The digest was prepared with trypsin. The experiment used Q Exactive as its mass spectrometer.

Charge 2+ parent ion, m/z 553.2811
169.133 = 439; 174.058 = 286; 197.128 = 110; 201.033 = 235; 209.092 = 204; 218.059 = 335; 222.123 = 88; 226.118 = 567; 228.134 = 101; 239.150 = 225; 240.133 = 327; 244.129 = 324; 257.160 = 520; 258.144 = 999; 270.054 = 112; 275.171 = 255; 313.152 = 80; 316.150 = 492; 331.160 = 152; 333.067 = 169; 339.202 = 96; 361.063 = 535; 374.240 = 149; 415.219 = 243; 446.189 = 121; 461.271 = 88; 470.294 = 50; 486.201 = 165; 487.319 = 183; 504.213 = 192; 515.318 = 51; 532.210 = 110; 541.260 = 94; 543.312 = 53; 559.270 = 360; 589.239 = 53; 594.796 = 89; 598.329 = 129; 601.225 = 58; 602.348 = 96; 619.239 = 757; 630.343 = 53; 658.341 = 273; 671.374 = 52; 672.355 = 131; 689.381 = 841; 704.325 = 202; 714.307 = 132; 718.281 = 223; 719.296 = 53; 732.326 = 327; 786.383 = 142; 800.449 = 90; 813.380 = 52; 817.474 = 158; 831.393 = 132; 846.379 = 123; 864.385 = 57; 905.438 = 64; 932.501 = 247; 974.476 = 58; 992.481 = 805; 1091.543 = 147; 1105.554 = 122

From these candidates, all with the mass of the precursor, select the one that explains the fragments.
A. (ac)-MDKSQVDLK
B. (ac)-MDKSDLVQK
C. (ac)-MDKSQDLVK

(B)

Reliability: firm, 99%
Fragment matches: 174.058 = b1 | 257.160 = y2-H2O | 258.144 = y2-NH3 | 275.171 = y2 | 313.152 = internal-DKS-H2O | 316.150 = internal-SDL | 331.160 = internal-DKS | 374.240 = y3 | 415.219 = internal-SDLV | 446.189 = internal-DKSD | 470.294 = y4-NH3 | 486.201 = b4-H2O | 487.319 = y4 | 504.213 = b4 | 601.225 = b5-H2O | 602.348 = y5 | 619.239 = b5 | 671.374 = y6-H2O | 672.355 = y6-NH3 | 689.381 = y6 | 704.325 = a6 | 714.307 = b6-H2O | 732.326 = b6 | 800.449 = y7-NH3 | 813.380 = b7-H2O | 817.474 = y7 | 831.393 = b7 | 932.501 = y8 | 1105.554 = p